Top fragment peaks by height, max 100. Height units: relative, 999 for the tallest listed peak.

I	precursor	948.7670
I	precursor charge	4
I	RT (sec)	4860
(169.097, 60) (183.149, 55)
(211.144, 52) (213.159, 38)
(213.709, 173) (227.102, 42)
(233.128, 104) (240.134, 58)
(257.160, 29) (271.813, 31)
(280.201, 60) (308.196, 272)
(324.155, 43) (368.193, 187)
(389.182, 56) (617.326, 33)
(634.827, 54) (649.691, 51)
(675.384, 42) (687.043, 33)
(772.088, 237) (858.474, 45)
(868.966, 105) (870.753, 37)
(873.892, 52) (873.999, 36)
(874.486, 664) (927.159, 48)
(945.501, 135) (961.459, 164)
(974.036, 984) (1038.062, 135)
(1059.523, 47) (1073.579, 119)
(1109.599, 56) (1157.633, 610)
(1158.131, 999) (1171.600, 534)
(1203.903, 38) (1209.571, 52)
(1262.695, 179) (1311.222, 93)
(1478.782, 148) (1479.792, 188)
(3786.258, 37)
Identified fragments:
| m/z | ion |
|---|---|
| 868.966 | y16^2 |
| 974.036 | y18^2 |
| 649.691 | y18^3 |
| 1038.062 | y19^2 |
| 1073.579 | y20^2 |
| 1157.633 | y22^2 |
| 772.088 | y22^3 |
| 1262.695 | y24^2 |
| 1311.222 | y25^2 |
| 874.486 | y25^3 |
| 211.144 | b2 |
| 308.196 | b3 |
| 617.326 | b6 |
| 858.474 | b8 |
| 945.501 | b9 |
| 1171.600 | b11 |
| 1478.782 | b14 |
| 183.149 | a2 |
| 280.201 | a3 |
| 169.097 | int(PA) |
| 227.102 | int(PE) |
| 240.134 | int(PAA) |
| 324.155 | int(PEP) |
| 368.193 | int(PAAQ) |
| 1158.131 | y22^2 M+1 |
| 1479.792 | b14 M+1 |
Leading candidate: LPPPPDQLSPEPPLPAAQPLTSASTLTRPEVPQPPR [high]
Modifications: none | Theoretical neutral mass: 3791.0258 Da | Precursor error: +3.5 ppm | Explained intensity: 84% | Observed mass: 3791.039 Da | Order not shown by the fragments: L1-P2, P4-D6, Q7-L8, P10-E11, P13-L14, P15-A16, P19-L20, T21-R36

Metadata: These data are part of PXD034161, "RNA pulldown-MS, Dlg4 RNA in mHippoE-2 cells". The sample was prepared from Mus musculus. The study seeks RNA-binding proteins that prefer m6A-modified RNA, using a biotinylated RNA bait from a known m6A site in the Dlg4 (PSD-95) mRNA 3'-UTR. Lysates of a mouse hippocampal cell line were pulled down with m6A-RNA, unmodified A-RNA or no RNA, and the eluates were compared by proteomics. Sample details: strain: mHippoE-2; material: hippocampal cell line lysate; extract: RNA pulldown, streptavidin-agarose, biotin elution. Proteins were digested with trypsin. Data acquired on Q Exactive HF.